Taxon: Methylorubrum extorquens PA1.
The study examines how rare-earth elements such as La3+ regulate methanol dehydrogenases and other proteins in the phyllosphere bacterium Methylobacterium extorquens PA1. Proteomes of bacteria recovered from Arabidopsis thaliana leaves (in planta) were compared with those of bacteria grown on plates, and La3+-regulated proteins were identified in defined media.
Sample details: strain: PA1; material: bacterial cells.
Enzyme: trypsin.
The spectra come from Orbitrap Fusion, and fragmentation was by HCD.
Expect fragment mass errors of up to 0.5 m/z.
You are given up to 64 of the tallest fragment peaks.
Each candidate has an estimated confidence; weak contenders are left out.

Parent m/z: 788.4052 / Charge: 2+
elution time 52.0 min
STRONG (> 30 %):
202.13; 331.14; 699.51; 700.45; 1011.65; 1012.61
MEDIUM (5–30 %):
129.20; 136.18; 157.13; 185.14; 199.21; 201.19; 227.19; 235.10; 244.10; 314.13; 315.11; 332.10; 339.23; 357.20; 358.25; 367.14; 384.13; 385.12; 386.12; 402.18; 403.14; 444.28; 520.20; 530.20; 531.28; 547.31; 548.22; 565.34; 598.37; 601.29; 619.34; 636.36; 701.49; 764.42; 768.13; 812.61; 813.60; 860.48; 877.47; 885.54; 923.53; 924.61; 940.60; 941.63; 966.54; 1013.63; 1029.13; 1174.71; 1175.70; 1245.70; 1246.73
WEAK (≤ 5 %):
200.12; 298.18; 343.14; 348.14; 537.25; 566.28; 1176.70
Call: SNEAYAQIPASSPLK
Assignment confidence: firm
Not ruled out: -
Modifications: none; Calculated monoisotopic mass: 1574.7940 Da; Explained intensity: 58%; Bond coverage: 10 of 14; Order not shown by the fragments: S1-N2, P9-A10, P13-K15
Fragment annotation: y7 699.51, b2 202.13, b3 331.14, y10 1011.65, y3 357.20, b4-NH3 385.12, y8 812.61, b4 402.18, y9 940.60, b2-NH3 185.14, b3-NH3 314.13, y11 1174.71, y5 531.28, y9-NH3 923.53, Y immonium 136.18, y4 444.28, b5 565.34, b5-NH3 548.22, b4-H2O 384.13, b4-NH3 M+1 386.12, y1-H2O 129.20, b6-NH3 619.34, y3 M+1 358.25, y3-H2O 339.23, b6 636.36, b4 M+1 403.14, y12 1245.70, b5-H2O 547.31, b8 877.47, b8-NH3 860.48, b7 764.42, a5 537.25